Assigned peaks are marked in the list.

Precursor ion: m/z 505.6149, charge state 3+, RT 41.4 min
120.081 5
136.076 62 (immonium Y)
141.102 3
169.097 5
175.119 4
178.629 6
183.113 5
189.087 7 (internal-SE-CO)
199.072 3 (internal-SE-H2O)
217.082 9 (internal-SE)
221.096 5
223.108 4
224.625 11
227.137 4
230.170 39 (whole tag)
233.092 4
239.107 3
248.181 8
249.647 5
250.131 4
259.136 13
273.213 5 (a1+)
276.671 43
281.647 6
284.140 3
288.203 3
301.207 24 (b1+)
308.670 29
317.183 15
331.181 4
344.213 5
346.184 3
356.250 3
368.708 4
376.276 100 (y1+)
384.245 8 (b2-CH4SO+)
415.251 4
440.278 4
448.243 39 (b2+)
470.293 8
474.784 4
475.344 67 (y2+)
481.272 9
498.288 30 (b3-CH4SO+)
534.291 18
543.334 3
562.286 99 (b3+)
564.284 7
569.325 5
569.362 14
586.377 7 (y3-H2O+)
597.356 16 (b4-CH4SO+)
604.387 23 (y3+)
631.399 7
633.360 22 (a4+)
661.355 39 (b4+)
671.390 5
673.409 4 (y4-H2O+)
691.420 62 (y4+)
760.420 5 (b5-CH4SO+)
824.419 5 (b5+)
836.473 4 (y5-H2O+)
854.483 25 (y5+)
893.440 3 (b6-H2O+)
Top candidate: [+229.1629]-AM[+15.9949]NVYSEVK[+229.1629]
Posterior probability: 99%
Modifications: a TMT 6/10/11-plex tag on the N-terminus, oxidation on M2 and a TMT 6/10/11-plex tag on K9
Error: +0.8 ppm
Matched intensity: 70%
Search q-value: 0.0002
Source protein: ATP synthase subunit b, mitochondrial (ATPsynB, Q94516)

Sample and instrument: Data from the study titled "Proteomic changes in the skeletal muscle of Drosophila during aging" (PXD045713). Taxonomy: Drosophila melanogaster. Sample conditions: run type: fraction series; strain: w1118; material: thorax (skeletal muscle), male; mixed conditions: age 1 week and 8 weeks; fraction: 15. Digestion: trypsin. Acquisition details: instrument Orbitrap Fusion, fragmentation HCD.